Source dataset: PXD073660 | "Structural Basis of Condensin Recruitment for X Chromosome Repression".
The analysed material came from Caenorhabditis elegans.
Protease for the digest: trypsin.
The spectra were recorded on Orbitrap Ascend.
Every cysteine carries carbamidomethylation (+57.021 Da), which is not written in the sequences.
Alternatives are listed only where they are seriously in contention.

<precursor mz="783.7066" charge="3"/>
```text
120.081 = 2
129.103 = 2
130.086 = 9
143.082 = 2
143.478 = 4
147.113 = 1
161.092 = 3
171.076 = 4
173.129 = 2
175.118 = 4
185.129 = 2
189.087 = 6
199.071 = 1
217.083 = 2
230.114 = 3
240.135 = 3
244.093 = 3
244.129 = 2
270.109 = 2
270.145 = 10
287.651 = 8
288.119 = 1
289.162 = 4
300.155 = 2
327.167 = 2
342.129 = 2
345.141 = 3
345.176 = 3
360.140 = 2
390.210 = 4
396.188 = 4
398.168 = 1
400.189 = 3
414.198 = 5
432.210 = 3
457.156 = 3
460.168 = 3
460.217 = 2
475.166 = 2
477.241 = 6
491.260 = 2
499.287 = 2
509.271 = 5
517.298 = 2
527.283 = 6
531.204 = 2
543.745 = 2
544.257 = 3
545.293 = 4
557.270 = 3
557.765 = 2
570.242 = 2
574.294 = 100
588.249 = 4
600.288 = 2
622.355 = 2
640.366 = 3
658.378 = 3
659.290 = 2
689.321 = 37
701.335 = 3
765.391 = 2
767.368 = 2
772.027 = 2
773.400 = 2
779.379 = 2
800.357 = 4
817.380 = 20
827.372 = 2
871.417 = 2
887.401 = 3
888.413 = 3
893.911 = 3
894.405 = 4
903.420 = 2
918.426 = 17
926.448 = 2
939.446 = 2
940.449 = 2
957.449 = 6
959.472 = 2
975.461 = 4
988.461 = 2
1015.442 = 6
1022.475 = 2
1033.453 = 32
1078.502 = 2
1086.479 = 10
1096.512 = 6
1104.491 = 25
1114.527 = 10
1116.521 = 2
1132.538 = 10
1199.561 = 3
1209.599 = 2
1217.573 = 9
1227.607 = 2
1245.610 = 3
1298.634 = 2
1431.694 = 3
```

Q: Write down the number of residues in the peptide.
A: Its length is 22 residues.

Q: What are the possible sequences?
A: (me2)-STVGSILDDSELADTQDPSTNR (strong)

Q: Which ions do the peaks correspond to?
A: y1 (175.118) | y2 (289.162) | y3 (390.210) | y4 (477.241) | y5 (574.294) | y5++ (287.651) | y6 (689.321) | y7 (817.380) | y8 (918.426) | y9 (1033.453) | y10 (1104.491) | y11 (1217.573) | b11 (1132.538) | b12 (1245.610) | b14 (1431.694) | y4-NH3 (460.217) | y5-NH3 (557.270) | y7-NH3 (800.357) | y7-H2O++ (400.189) | y9-H2O (1015.442) | y10-H2O (1086.479) | y10-H2O++ (543.745) | y11-H2O (1199.561) | y11-H2O++ (600.288) | b11-H2O (1114.527) | b12-H2O (1227.607) | ST-CO internal (161.092) | ST-H2O internal (171.076) | LA internal (185.129) | ST internal (189.087) | SE-H2O internal (199.071) | SE internal (217.083) | TQ internal (230.114) | QD internal (244.093) | VGS internal (244.129) | ADT-H2O internal (270.109) | ADT internal (288.119) | LAD internal (300.155) | DTQ internal (345.141) | TVGS internal (345.176) | DTQD internal (460.168)

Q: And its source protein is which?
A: Condensin complex subunit capg-1 (capg-1, G5EFJ4), residues 479 to 500.

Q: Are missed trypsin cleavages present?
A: None present.